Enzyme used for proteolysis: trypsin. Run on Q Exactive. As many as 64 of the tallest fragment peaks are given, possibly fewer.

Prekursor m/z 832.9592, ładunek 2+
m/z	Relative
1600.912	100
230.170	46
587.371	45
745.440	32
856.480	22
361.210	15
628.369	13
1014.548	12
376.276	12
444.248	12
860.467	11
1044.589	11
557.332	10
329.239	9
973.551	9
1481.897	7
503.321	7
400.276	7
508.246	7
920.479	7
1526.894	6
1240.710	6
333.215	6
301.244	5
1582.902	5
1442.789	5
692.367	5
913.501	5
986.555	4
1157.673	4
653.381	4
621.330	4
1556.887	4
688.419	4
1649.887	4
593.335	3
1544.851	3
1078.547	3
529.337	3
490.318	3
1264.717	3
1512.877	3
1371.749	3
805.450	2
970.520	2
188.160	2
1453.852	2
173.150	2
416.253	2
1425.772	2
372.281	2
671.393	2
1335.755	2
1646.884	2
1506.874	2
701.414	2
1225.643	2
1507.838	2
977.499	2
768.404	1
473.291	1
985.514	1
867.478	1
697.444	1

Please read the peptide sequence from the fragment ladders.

Neutral precursor mass: 1663.904 Da, from m/z 832.9592 at charge 2+.

With water plus a proton (19.018) as the starting point, the y ladder from the C-terminus reads:
y1 376.276: +357.258 = K(+229.16)
y2 490.318: +114.042 = N
y3 587.371: +97.053 = P
y4 688.419: +101.048 = T
y5 745.440: +57.021 = G
y6 860.467: +115.027 = D
y7 973.551: +113.084 = L/I
y8 1044.589: +71.038 = A
y9 1157.673: +113.084 = L/I
From the last y ion to the whole peptide (MH+): 507.24 = a gap (could be D + Y, or M + M(+15.99), after taking off the terminal +229.16, in either order)

We read the b series from the N-terminus, starting from a proton (1.007):
b1 361.210: +360.203 = M with the terminal +229.16
b2 508.246: +147.036 = M(+15.99)
b3 621.330: +113.084 = L/I
b4 692.367: +71.037 = A
b5 805.450: +113.083 = L/I
b6 920.479: +115.029 = D
b7 977.499: +57.020 = G
b8 1078.547: +101.048 = T
End of the b ladder to MH+ - H2O: 568.35 = an unresolved gap

The matched peptide is (tmt)-MM(ox)IALDGTPNK(tmt), calculated mass 1663.904 Da. Telling L from I takes more than these masses.

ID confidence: confident
Assigned peaks: 376.276 (y1), 490.318 (y2), 587.371 (y3), 688.419 (y4), 745.440 (y5), 860.467 (y6), 973.551 (y7), 1044.589 (y8), 1157.673 (y9), 361.210 (b1), 508.246 (b2), 621.330 (b3), 692.367 (b4), 805.450 (b5), 920.479 (b6), 977.499 (b7), 1078.547 (b8), 473.291 (y2-NH3), 671.393 (y4-NH3), 1240.710 (y10-CH4SO), 444.248 (b2-CH4SO), 557.332 (b3-CH4SO), 628.369 (b4-CH4SO), 856.480 (b6-CH4SO), 913.501 (b7-CH4SO), 1014.548 (b8-CH4SO), 1225.643 (b10-CH4SO), 333.215 (a1), 593.335 (a3), 230.170 (tag ion)